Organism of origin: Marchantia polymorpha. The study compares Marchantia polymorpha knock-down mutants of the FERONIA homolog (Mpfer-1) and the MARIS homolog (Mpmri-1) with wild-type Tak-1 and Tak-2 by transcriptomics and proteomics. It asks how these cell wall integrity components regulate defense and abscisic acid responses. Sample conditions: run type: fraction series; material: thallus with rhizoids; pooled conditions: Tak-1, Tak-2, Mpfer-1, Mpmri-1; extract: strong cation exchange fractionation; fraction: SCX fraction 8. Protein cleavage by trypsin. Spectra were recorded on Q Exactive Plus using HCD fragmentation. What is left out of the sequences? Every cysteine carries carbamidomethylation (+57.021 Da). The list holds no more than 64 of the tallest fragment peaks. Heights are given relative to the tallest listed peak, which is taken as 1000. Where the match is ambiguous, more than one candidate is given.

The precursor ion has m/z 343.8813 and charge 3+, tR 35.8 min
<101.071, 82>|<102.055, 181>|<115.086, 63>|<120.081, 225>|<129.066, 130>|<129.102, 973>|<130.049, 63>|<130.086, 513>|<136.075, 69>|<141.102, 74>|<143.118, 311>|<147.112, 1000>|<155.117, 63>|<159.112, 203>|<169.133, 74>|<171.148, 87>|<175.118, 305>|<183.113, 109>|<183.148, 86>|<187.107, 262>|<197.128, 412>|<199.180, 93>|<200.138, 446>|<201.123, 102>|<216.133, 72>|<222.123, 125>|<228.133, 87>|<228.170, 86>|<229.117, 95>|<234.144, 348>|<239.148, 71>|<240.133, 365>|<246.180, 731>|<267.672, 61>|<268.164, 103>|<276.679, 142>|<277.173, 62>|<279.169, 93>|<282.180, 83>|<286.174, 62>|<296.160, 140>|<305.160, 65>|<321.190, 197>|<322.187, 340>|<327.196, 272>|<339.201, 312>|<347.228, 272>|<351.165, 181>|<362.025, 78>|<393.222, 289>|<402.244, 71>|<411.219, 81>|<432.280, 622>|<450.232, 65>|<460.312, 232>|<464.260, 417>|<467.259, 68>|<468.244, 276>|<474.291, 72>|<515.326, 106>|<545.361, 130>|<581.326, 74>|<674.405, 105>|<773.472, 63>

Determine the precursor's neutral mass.
A neutral mass of 1028.622 Da follows from (m/z − 1.00728) × 3.

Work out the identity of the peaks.
y1 (147.112), y2 (246.180), y4 (432.280), y5 (545.361), y6 (674.405), y7 (773.472), y1-H2O (129.102), y1-NH3 (130.086), y2-H2O (228.170), b2-H2O (239.148), b2-NH3 (240.133), b2-H2O²⁺ (120.081), b3-NH3 (339.201), b4-H2O (467.259), b4-NH3 (468.244), b5-NH3 (581.326), a1 (101.071), internal-SVV-H2O (268.164), internal-SVV (286.174), imm E (102.055)

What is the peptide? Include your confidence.
QKVELSVVK
Match confidence: very high
Could also be: -

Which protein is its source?
asparagine--tRNA ligase (AXG93_285s1040, A0A176VRX9), residues 151 to 159; it is shared, with other genes numbering 1.